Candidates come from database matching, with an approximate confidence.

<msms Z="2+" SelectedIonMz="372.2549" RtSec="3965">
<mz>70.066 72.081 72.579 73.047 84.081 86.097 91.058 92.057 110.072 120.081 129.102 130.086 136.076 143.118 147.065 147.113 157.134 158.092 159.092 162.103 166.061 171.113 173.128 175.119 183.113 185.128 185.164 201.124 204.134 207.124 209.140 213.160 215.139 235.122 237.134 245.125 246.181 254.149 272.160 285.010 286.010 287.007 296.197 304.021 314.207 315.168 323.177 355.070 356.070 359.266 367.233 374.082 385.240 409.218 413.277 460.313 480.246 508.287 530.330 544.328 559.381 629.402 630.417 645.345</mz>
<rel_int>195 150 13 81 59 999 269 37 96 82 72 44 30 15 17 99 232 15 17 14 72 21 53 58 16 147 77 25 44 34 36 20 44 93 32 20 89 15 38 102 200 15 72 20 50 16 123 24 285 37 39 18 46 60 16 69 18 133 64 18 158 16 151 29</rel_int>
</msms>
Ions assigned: 147.113 y1+ +K, 246.181 y2+ +V, 359.266 y3+ +L, 460.313 y4+ +T, 559.381 y5+ +V, 630.417 y6+ +A, 185.128 b2+ +LA, 385.240 b4+ +VT, 129.102 y1-H2O+, 130.086 y1-NH3+, 367.233 b4-H2O+, 157.134 a2+, 143.118 AV-CO internal, 171.113 AV internal, 173.128 VT-CO internal, 183.113 VT-H2O internal, 185.164 LV-CO internal, 201.124 VT internal, 213.160 LV internal, 215.139 TL internal, 254.149 AVT-H2O internal, 272.160 AVT internal, 296.197 VTL-H2O internal, 314.207 VTL internal, 413.277 VTLV internal, 72.081 imm. V, 84.081 imm. K-NH3, 86.097 imm. L/I
Sequence: LAVTLVK - 98%
Modifications: none
Formula: C35H66N8O9
Explained intensity: 54%
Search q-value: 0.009
Precursor neutral mass: 742.495 Da
Order taken from the database: none

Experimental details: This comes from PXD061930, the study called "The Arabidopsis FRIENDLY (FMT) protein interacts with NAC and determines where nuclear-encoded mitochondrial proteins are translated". The sample is from Arabidopsis thaliana. The protein sample was treated with trypsin for digestion. Instrument used: Q Exactive Plus.